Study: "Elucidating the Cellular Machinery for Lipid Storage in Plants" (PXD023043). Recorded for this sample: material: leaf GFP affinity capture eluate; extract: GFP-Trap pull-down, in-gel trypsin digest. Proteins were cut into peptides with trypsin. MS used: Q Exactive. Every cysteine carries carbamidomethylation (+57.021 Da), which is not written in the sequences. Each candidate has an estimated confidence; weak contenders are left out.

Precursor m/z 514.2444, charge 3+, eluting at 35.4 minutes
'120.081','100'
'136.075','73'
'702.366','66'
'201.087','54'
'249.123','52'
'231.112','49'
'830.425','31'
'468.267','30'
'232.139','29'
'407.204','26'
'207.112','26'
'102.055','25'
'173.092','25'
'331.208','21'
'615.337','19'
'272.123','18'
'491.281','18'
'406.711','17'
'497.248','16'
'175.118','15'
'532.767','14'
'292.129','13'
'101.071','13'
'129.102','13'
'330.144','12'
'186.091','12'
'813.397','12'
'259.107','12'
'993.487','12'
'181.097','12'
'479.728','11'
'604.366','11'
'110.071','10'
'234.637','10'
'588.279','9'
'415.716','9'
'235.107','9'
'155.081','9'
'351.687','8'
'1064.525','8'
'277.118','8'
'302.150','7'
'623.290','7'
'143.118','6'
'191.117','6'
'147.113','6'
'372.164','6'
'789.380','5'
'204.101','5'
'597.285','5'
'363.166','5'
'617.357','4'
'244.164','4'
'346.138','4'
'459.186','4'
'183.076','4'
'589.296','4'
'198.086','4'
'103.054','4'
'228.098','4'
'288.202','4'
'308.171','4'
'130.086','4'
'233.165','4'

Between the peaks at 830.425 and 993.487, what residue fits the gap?
The separation is 163.062, consistent with tyrosine (Y) at residue mass 163.063.

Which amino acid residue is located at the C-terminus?
Arginine, symbol R.

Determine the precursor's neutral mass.
The calculation (m/z − 1.00728) × 3 returns 1539.711 Da.

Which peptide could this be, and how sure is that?
EFAEAYQSFHVGR
Probability: 99%
Also possible: none close

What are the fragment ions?
120.081 is F immonium, 136.075 is Y immonium, 702.366 is y6, 201.087 is internal AE, 249.123 is a2, 830.425 is y7, 468.267 is y4, 232.139 is y2, 407.204 is y7-NH3(2+), 207.112 is internal AY-CO, 102.055 is a1, 173.092 is internal AE-CO, 331.208 is y3, 615.337 is y5, 272.123 is internal AEA, 406.711 is y7-H2O(2+), 497.248 is y8(2+), 175.118 is y1, 532.767 is y9(2+), 292.129 is internal YQ, 101.071 is Q immonium, 330.144 is b3-H2O, 813.397 is y7-NH3, 259.107 is b2-H2O, 993.487 is y8, 110.071 is H immonium, 234.637 is y4(2+), 588.279 is y10-H2O(2+), 415.716 is y7(2+), 235.107 is internal AY, 351.687 is y6(2+), 1064.525 is y9, 277.118 is b2, 372.164 is internal SFH, 597.285 is y10(2+), 363.166 is internal AYQ, 459.186 is b4-H2O, 183.076 is internal AE-H2O, 308.171 is y5(2+)